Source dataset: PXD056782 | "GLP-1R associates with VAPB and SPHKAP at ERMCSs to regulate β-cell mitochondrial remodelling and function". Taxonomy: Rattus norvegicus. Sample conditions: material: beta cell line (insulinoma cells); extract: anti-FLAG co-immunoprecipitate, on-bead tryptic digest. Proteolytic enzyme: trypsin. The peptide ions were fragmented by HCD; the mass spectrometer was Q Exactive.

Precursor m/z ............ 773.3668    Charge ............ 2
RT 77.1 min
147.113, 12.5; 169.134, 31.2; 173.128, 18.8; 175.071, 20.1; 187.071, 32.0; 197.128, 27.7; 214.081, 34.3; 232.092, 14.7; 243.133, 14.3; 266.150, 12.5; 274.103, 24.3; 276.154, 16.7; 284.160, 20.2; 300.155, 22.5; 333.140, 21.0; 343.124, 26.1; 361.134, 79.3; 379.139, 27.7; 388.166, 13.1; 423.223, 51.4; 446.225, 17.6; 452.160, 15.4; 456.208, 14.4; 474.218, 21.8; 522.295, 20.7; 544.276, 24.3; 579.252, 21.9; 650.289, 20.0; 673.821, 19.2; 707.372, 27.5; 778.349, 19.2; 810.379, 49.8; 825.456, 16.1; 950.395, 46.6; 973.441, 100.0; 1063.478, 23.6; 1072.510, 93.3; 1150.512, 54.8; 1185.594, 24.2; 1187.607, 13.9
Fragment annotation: 147.113 [y1]; 276.154 [y2]; 423.223 [y3]; 522.295 [y4]; 707.372 [y6]; 810.379 [y7]; 973.441 [y8]; 1072.510 [y9]; 1185.594 [y10]; 175.071 [b2]; 232.092 [b3]; 361.134 [b4]; 474.218 [b5]; 214.081 [b3-H2O]; 343.124 [b4-H2O]; 456.208 [b5-H2O]; 333.140 [a4]; 446.225 [a5]; 187.071 [internal GE]; 243.133 [internal EI]; 274.103 [internal SGE]; 300.155 [internal GEI]; 388.166 [internal CGQV]; 452.160 [internal YCGQ]
Ranked matches:
1) SSGEIVYCGQVFEK | 99%
Modified residues: none
Molecular formula: C68H104N16O23S
Calculated mass: 1544.7181 Da
Intensity explained: 66%
Bonds covered: 11 of 13
Observed mass: 1544.719 Da